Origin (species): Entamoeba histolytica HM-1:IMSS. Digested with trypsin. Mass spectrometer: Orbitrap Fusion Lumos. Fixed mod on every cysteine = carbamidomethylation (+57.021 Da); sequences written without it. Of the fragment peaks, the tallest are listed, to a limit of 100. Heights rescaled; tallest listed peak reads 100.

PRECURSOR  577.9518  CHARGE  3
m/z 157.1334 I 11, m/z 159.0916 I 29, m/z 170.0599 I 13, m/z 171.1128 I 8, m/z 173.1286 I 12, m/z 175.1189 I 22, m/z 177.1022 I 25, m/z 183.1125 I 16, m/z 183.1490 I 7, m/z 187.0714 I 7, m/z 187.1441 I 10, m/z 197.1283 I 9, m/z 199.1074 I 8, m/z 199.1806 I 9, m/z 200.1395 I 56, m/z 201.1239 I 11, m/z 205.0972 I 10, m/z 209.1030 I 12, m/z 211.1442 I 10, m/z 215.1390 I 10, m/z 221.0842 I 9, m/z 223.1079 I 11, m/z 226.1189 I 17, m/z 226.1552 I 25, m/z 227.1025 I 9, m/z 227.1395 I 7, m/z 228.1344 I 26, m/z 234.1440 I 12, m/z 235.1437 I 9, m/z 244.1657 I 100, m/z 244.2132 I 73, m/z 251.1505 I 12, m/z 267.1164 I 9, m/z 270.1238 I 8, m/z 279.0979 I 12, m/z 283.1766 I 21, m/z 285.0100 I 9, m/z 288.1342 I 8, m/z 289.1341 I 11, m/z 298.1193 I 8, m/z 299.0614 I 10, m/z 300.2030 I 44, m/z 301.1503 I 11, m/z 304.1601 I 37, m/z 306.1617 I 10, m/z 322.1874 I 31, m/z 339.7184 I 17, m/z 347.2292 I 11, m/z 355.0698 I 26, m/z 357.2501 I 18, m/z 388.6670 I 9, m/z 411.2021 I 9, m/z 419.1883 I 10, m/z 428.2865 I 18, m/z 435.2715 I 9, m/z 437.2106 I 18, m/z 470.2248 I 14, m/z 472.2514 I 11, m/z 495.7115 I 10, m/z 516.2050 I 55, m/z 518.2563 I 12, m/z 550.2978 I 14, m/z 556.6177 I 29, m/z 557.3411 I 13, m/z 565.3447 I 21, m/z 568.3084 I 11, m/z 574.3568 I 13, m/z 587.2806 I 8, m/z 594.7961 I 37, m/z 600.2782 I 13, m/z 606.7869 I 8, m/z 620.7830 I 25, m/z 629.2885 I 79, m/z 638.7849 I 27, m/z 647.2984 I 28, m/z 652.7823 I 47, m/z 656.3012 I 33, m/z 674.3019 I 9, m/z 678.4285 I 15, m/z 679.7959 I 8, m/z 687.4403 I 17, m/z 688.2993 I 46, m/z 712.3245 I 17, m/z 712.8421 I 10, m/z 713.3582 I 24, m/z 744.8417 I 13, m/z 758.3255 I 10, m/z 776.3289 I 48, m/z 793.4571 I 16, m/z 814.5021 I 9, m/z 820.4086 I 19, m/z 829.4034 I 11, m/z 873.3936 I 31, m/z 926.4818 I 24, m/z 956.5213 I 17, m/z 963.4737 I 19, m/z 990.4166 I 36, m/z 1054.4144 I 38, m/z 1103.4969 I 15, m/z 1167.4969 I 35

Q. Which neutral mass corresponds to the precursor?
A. Result 1730.834 Da; calc: (m/z − 1.00728) × 3.

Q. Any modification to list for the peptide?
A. Yes. To be listed: oxidation on M6.

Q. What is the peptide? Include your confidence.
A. ERDDLM(+15.99)YDLHALPK
Confidence: 99%

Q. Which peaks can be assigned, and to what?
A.
226.1552 y2-18
227.1395 y2-17
244.1657 y2
283.1766 y5^2+
322.1874 internal LHA
339.7184 y6^2+
357.2501 y3
388.6670 b6^2+
428.2865 y4
435.2715 internal LHAL
516.2050 b4
556.6177 precursor-64^3+
565.3447 y5
629.2885 b5
652.7823 b10^2+
678.4285 y6
688.2993 b11^2+
712.3245 b6-64
744.8417 b12^2+
776.3289 b6
793.4571 y7
956.5213 y8
990.4166 b8-64
1054.4144 b8
1103.4969 b9-64
1167.4969 b9

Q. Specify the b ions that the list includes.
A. b4, b5, b6, b8, b9, b10, b11 and b12.

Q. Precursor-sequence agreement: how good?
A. A theoretical m/z of 577.9505 puts the error at +2.2 ppm.

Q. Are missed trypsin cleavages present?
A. 1 missed, following R2.